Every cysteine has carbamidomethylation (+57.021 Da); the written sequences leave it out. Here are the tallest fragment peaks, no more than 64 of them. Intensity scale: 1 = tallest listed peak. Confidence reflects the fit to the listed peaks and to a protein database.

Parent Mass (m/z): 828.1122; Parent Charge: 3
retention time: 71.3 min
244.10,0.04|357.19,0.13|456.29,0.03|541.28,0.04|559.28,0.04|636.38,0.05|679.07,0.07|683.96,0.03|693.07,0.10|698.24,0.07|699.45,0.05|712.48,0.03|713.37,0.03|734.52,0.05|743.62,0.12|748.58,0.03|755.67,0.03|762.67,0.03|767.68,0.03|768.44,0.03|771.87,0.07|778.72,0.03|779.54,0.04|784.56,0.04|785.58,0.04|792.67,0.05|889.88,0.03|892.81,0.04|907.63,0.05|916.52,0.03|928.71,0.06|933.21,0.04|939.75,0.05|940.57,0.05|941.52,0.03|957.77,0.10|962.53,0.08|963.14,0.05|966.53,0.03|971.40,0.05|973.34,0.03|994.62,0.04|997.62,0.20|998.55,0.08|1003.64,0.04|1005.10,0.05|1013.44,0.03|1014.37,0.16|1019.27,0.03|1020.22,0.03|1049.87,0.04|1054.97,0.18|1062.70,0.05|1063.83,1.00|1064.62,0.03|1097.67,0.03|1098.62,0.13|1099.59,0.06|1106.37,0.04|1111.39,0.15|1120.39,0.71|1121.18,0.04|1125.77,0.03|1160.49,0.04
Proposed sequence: AGTESLPKVEGSDITGIEEIVIPK
Estimated probability: 0.99
Mods: none; Monoisotopic mass: 2481.3214 Da; Protein: Small ribosomal subunit protein mS39 (Ptcd3, Q14C51); Cleavage: one end was not made by the enzyme; Residues the ladder does not order: A1-E4, S5-L6, P7-I14, I17-E19, P23-K24
Fragment annotation:
244.10	y2
357.19	y3
456.29	y4
940.57	y8
997.62	y9
1098.62	y10
962.53	y18++
1062.70	y20++
559.28	b6
693.07	b14++
743.62	b15++
771.87	b16++
957.77	b19++
1014.37	b20++
1063.83	b21++
1120.39	b22++
541.28	b6-H2O
1054.97	b21-NH3++ or b21-H2O++
1111.39	b22-H2O++ or b22-NH3++
941.52	y8 iso1
998.55	y9 iso1
1099.59	y10 iso1

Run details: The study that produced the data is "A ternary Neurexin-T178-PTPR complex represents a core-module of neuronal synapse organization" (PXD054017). Species listed for the study: Mus musculus and Rattus norvegicus. Recorded for this sample: material: brain membrane fraction; treatment: affinity purification with anti-NRX1-3; method: Orbitrap Elite, CID top10. Proteolytic enzyme: trypsin. Fragmentation = CID. Fragments were measured at unit resolution, so match them within 0.5 m/z.